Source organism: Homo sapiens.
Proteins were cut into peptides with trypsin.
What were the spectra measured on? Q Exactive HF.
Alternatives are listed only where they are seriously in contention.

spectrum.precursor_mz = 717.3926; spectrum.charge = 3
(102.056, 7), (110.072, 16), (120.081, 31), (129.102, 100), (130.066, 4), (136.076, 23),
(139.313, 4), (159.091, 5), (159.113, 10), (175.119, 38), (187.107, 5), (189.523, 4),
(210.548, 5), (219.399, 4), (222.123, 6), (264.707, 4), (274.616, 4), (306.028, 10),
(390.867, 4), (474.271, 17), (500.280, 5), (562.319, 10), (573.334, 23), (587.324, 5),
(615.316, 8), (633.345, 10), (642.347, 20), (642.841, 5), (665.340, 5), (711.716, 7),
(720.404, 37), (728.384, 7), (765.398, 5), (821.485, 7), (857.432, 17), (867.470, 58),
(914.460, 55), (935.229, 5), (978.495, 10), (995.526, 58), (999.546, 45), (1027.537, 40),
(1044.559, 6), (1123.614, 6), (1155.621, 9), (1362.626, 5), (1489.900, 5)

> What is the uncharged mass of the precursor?
Applying (m/z − 1.00728) × 3 yields 2149.156 Da.

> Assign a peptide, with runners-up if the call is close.
RDELTLEGIKQFFVAVER [99%]

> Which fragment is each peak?
175.119: y1+ | 474.271: y4+ | 573.334: y5+ | 720.404: y6+ | 867.470: y7+ | 995.526: y8+ | 1123.614: y9+ | 562.319: y9++ | 615.316: b5+ | 728.384: b6+ | 857.432: b7+ | 914.460: b8+ | 1027.537: b9+ | 1155.621: b10+ | 642.347: b11++ | 978.495: y8-NH3+ | 633.345: b11-H2O++ | 999.546: a9+ | 711.716: precursor-NH3+++ | 102.056: imm. E | 120.081: imm. F

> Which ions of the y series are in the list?
y1, y4, y5, y6, y7, y8 and y9.